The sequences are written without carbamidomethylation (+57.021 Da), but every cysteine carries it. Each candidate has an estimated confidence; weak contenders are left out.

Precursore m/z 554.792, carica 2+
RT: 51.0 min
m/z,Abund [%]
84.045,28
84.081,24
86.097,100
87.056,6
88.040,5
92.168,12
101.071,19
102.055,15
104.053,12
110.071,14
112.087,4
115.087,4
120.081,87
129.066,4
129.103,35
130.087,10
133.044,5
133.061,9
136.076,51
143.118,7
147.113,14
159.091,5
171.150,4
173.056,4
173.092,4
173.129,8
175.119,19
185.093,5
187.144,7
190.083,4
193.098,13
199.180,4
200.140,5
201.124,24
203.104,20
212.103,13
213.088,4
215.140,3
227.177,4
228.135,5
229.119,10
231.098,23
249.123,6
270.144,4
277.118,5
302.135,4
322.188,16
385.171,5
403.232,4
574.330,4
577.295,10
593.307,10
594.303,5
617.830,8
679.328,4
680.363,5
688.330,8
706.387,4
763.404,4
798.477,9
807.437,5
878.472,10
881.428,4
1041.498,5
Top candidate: TEATIGVDFR, firm, 99%
Modified residues: none | Monoisotopic mass: 1107.5560 Da | Cleavages seen: 6 of 9 | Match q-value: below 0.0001 | Observed mass: 1107.569 Da | Stretches of unproven order: T1-E2, G6-D8
Interpreted peaks: 84.045: imm(E-H2O), 86.097: imm(L/I), 88.040: imm(D), 102.055: imm(E), 112.087: imm(R-NH3), 120.081: imm(F), 175.119: y1, 203.104: a2, 213.088: b2-H2O, 231.098: b2, 302.135: b3, 322.188: y2, 385.171: b4-H2O, 593.307: y5, 706.387: y6, 807.437: y7, 878.472: y8

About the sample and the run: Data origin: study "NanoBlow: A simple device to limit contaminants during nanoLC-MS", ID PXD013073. This sample is of Mus musculus origin. Experimental condition: material: brain tryptic digest; dose: 100 ng peptide injected. Cleaved with trypsin. MS2 spectra: HCD, acquired on Q Exactive.